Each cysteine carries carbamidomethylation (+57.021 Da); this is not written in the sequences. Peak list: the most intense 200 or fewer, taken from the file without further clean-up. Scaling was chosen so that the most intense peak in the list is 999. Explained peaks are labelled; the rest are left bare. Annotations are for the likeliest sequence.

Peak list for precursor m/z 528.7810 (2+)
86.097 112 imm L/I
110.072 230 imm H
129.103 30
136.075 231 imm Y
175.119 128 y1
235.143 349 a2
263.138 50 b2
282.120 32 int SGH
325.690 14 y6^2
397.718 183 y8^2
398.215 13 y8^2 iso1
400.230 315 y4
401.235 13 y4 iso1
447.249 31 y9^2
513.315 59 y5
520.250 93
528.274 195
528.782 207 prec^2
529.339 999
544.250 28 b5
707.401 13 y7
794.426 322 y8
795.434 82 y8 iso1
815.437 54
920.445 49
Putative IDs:
1. YVSGHIPGAR, probability 99%
Formula: C47H73N15O13; Theoretical neutral mass: 1055.5512 Da; Precursor mass error: -3.6 ppm; Cleavages seen: 7 of 9; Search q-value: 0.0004; Species: Pseudomonas putida; Observed mass: 1055.547 Da; Order not fixed by the main ion series: P7-A9

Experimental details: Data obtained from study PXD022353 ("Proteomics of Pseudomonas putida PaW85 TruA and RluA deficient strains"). Taxon: Pseudomonas putida KT2440. Conditions of this sample: strain: PaW85 (KT2440 isogenic); material: whole cells; genotype: wild type; medium: M9 glucose + casamino acids; time: mid-log phase. Protein digestion was performed with trypsin. Analysis was carried out on LTQ Orbitrap XL.